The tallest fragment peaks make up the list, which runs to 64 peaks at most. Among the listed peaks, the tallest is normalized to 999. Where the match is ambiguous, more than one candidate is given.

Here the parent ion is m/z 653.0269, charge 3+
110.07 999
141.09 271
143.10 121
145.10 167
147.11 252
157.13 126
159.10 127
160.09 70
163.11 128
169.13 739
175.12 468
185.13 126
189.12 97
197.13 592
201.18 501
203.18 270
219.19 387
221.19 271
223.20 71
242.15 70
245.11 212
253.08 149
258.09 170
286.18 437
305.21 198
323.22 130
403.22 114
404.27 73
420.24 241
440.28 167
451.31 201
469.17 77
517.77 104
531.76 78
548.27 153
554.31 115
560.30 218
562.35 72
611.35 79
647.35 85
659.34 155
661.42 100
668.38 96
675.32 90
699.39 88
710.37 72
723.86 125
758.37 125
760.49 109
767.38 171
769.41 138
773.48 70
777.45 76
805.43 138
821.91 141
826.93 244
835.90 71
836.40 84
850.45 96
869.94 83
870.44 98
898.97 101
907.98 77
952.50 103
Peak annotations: 175.12 y1, 560.30 y4, 675.32 y5, 554.31 y6^2+, 769.41 y10^2+, 420.24 b1, 850.45 b5, 699.39 b7^2+, 710.37 y9-17^2+, 647.35 parent-17^3+, 110.07 immonium H
Proposed peptides:
- (itraq8)-DTLTDK(itraq8)DTFHR: 95%
Modified residues: an iTRAQ 8-plex tag on the N-terminus and an iTRAQ 8-plex tag on K6
Elemental formula: C71[13C]14H137N23[15N]2O27
Monoisotopic mass: 1956.0526 Da
Matched intensity: 23%
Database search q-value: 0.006
Protein: Integrin alpha 8 (C7M84_014185, A0A3R7QHL0)
Residues the ladder does not order: T2-D5, T8-H10

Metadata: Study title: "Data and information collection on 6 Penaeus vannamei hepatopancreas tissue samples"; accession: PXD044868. The sample analysed here came from Penaeus vannamei. Recorded for this sample: material: hepatopancreas; treatment: white spot syndrome virus infection; time: 12 h post infection. Digestion protease: trypsin. Spectra were acquired on Q Exactive HF.